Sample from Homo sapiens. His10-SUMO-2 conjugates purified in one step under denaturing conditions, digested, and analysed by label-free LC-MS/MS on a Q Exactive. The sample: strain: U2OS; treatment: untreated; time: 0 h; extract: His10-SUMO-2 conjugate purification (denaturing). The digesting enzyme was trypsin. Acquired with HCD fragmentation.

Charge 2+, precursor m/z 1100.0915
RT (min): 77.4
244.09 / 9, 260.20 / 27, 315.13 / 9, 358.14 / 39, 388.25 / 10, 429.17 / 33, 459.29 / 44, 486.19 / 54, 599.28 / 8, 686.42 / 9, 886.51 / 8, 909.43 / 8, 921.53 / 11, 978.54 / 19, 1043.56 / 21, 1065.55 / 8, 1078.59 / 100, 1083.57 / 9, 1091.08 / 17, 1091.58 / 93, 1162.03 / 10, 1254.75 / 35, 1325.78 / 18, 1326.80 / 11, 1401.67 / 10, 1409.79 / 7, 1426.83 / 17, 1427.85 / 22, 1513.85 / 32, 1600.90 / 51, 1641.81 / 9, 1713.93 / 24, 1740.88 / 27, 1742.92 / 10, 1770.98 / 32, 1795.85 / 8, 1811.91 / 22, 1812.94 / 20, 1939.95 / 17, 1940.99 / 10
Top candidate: [Carbamyl]-AENAGLSSTAGLLREQVAQLK
How sure: confident, 99%
Mods: carbamylation on the N-terminus; Calculated monoisotopic mass: 2198.1655 Da; Precursor error: +1.3 ppm; Share of listed intensity explained: 70%; Protein match: Transcription factor JunB (JUNB, P17275); Protein's organism: Homo sapiens; Order taken from the database: A1-E2, G11-E15, L20-K21
Labelled peaks:
m/z 244.09: b(2)+
m/z 260.20: y(2)+
m/z 315.13: int. ENA
m/z 358.14: b(3)+
m/z 388.25: y(3)+
m/z 429.17: b(4)+
m/z 459.29: y(4)+
m/z 486.19: b(5)+
m/z 599.28: b(6)+
m/z 686.42: y(6)+
m/z 921.53: y(18)++
m/z 978.54: y(19)++
m/z 1091.08: parent-H2O++
m/z 1091.58: parent-NH3++
m/z 1254.75: y(11)+
m/z 1325.78: y(12)+
m/z 1409.79: y(13)-NH3+
m/z 1426.83: y(13)+
m/z 1513.85: y(14)+
m/z 1600.90: y(15)+
m/z 1641.81: b(16)+
m/z 1740.88: b(17)+
m/z 1770.98: y(17)+
m/z 1811.91: b(18)+
m/z 1939.95: b(19)+